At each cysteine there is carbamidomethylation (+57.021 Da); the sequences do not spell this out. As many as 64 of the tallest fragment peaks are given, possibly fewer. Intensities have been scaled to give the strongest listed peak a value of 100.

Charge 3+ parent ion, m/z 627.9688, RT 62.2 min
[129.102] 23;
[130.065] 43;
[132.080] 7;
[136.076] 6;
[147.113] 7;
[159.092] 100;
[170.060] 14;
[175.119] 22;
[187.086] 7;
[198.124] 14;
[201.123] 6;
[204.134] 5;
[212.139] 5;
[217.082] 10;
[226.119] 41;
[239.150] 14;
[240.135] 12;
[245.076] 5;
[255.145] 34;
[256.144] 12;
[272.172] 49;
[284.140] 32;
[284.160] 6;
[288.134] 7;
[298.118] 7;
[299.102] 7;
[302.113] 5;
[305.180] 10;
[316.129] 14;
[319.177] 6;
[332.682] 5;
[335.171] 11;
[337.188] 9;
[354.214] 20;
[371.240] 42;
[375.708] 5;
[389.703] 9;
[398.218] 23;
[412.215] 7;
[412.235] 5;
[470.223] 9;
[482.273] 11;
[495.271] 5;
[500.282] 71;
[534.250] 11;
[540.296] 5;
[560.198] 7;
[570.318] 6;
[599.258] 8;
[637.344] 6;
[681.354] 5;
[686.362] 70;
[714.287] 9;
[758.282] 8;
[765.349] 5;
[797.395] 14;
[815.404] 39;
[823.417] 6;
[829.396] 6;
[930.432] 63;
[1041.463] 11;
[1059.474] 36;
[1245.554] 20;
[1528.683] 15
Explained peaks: imm(W) at 159.09, y1 at 175.12, a2 at 198.12, internal ED-28 at 217.08, b2 at 226.12, internal ED at 245.08, y2-17 at 255.15, internal PW-28 at 256.14, y2 at 272.17, internal PW at 284.14, internal WE-28 at 288.13, internal WE-18 at 298.12, internal WE at 316.13, b5^2+ at 319.18, y5-17^2+ at 335.17, b3-17 at 337.19, b3 at 354.21, y3 at 371.24, b6^2+ at 412.22, internal KPW at 412.24, y4-18 at 482.27, y4 at 500.28, b8^2+ at 534.25, internal QKPW at 540.30, internal WEDE at 560.20, internal PWWE at 599.26, b5 at 637.34, y5 at 686.36, internal PWWED at 714.29, y6-18 at 797.40, y6 at 815.40, b6 at 823.42, y7 at 930.43, y8-18 at 1041.46, y8 at 1059.47, y9 at 1245.55, y11 at 1528.68
Rank 1: PQKPWWEDEWEVPR, probability 99%
Mods: none
Theoretical neutral mass: 1880.8846 Da
Precursor mass error: -0.0 ppm
From protein: Tyrosine-protein kinase Lck (LCK, P06239)
Residues: 229-242
Residues whose order the peaks leave open: P1-Q2, P4-W5

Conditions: The specimen is from Homo sapiens. Sample conditions: clinical group: histologically normal; time: adult; material: CD4+ T cells; extract: basic reversed-phase peptide fractionation; method: basic reversed-phase fractionation, LTQ Orbitrap Elite; fraction: 08. Digested with trypsin. Fragmentation technique: HCD.